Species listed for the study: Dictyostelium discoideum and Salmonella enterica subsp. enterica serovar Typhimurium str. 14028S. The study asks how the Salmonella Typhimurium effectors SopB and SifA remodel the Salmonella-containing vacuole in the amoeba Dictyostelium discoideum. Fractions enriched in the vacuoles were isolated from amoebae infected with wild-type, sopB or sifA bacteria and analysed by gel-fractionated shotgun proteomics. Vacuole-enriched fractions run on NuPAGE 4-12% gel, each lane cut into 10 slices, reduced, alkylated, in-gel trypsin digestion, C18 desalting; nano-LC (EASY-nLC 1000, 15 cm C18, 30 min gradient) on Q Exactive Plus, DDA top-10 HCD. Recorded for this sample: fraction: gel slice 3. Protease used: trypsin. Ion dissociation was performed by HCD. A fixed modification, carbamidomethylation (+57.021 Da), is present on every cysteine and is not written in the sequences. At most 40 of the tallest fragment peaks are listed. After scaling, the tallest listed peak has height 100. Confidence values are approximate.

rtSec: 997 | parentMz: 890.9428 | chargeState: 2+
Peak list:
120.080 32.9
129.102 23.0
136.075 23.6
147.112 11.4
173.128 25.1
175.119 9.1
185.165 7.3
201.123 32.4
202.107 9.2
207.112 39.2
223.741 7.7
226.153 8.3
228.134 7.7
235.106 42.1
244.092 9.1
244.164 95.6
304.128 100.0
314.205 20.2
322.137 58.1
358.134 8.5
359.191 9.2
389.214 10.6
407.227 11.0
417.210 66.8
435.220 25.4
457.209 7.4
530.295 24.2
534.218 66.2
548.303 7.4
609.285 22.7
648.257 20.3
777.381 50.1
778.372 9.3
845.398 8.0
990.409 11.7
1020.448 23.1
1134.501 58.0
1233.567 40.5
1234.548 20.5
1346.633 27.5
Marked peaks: immonium F at 120.08; y1-H2O at 129.10; immonium Y at 136.08; y1 at 147.11; internal-SI-CO at 173.13; internal-SI at 201.12; a2 at 207.11; y2-H2O at 226.15; b2 at 235.11; internal-NE at 244.09; y2 at 244.16; b3-H2O at 304.13; internal-SIL at 314.21; b3 at 322.14; internal-NEN at 358.13; y3 at 359.19; a4 at 407.23; b4-H2O at 417.21; b4 at 435.22; b5-H2O at 530.30; internal-PASYD at 534.22; b5 at 548.30; y5 at 609.29; y7 at 777.38; y9 at 1020.45; y10 at 1134.50; y11 at 1233.57
Interpretation: SFSILVNENPASYDPK
Reliability: 99%
Theoretical neutral mass: 1779.8679 Da
Precursor error: +1.7 ppm
Matched intensity: 86%
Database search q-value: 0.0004
From protein: Cullin-5 (culE, Q54XF7)
Location: 362-377
Measured neutral mass: 1779.871 Da
Stretches of unproven order: S1-F2, E8-N9, P10-A11, S12-Y13